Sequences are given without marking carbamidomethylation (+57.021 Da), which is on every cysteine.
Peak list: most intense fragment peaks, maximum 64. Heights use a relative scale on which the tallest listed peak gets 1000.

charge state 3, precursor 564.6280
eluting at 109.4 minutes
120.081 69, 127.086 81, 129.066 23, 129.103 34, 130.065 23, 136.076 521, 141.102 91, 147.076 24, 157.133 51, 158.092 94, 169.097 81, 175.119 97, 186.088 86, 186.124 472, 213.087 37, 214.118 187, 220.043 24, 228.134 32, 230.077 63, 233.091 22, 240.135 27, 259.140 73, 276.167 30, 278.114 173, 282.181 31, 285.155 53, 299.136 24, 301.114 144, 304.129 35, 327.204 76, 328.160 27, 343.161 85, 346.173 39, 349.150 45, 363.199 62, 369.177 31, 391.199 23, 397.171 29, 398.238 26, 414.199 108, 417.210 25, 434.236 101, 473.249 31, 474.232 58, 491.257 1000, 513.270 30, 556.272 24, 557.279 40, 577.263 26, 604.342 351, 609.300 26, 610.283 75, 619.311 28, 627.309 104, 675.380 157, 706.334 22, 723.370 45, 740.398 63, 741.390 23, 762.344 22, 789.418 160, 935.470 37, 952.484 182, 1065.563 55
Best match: NVINDAIYNALGASTR
Conf.: high
Error: -1.0 ppm; Matched intensity: 82%; Bond coverage: 13 of 15; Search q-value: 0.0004
Fragment matches:
| m/z | ion |
|---|---|
| 129.066 | internal-GA |
| 136.076 | imm. Y |
| 158.092 | y1-NH3 |
| 175.119 | y1 |
| 186.088 | internal-NA |
| 186.124 | a2 |
| 214.118 | b2 |
| 228.134 | internal-IN |
| 230.077 | internal-ND |
| 259.140 | y2-NH3 |
| 276.167 | y2 |
| 278.114 | internal-YN |
| 301.114 | internal-NDA |
| 327.204 | b3 |
| 343.161 | internal-IND |
| 346.173 | y3-NH3 |
| 349.150 | internal-YNA |
| 363.199 | y3 |
| 391.199 | internal-IYN |
| 414.199 | internal-INDA |
| 417.210 | y4-NH3 |
| 434.236 | y4 |
| 473.249 | y5-H2O |
| 474.232 | y5-NH3 |
| 491.257 | y5 |
| 556.272 | b5 |
| 604.342 | y6 |
| 609.300 | b6-H2O |
| 610.283 | b6-NH3 |
| 627.309 | b6 |
| 675.380 | y7 |
| 723.370 | b7-NH3 |
| 740.398 | b7 |
| 789.418 | y8 |
| 952.484 | y9 |
| 1065.563 | y10 |

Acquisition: Recorded for this sample: organism: Clostridium kluyveri-dominated enrichment culture; material: cell pellet; medium: mineral medium. Enzyme: trypsin. MS2 spectra: HCD, acquired on Q Exactive.